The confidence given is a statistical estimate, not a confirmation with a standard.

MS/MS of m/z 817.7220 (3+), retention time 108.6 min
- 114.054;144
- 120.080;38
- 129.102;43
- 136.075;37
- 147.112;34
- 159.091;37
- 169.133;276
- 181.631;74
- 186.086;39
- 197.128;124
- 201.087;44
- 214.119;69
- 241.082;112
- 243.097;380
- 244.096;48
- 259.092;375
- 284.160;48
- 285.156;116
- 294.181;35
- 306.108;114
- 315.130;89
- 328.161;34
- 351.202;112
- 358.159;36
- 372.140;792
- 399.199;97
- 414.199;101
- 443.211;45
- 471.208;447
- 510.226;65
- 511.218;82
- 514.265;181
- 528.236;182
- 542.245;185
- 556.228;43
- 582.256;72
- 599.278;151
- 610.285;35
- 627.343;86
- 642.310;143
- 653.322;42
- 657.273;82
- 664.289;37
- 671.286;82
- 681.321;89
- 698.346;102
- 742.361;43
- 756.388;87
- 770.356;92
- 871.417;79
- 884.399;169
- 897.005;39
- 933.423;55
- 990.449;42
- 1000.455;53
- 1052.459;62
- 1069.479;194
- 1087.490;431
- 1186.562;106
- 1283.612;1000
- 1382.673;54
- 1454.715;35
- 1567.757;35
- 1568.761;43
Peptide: [Acetyl]-AEEVAENVNAVPVSEDELYGFK
Reliability: 0.99
PTMs: acetylation on the N-terminus
Elemental formula: C108H163N25O40
Measured neutral mass: 2450.144 Da
Order not fixed by the main ion series: N7-V8, N9-A10
Annotated peaks: y1 147.112, y2 294.181, y3 351.202, y4 514.265, y5 627.343, y6 756.388, y7 871.417, y8 1000.455, y9 1087.490, y10 1186.562, y11 1283.612, y11^2 642.310, y12 1382.673, y14 1567.757, b1 114.054, b2 243.097, b3 372.140, b4 471.208, b5 542.245, b6 671.286, b8 884.399, b10 1069.479, y1-H2O 129.102, b10-NH3 1052.459, a4 443.211, internal VP-CO 169.133, internal NA 186.086, internal VP 197.128, internal AE 201.087, internal NV 214.119, internal EE-H2O 241.082, internal EE 259.092, internal PVS 284.160, internal VNA 285.156, internal AEN 315.130, internal NVN 328.161, internal EEV 358.159, internal NVNA 399.199, internal VAEN 414.199, internal PVSEDE 657.273, immonium F 120.080, immonium Y 136.075, y14+i 1568.761

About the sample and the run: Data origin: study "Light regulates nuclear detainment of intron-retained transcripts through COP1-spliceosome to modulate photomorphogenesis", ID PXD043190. Sample: Arabidopsis thaliana. Sample details: genotype: DCS3 overexpression (HA tag); treatment: immunoprecipitation bait DCS3 (HA tag). The peptides come from proteins digested with trypsin. Instrument: Orbitrap Fusion (fragmentation by HCD).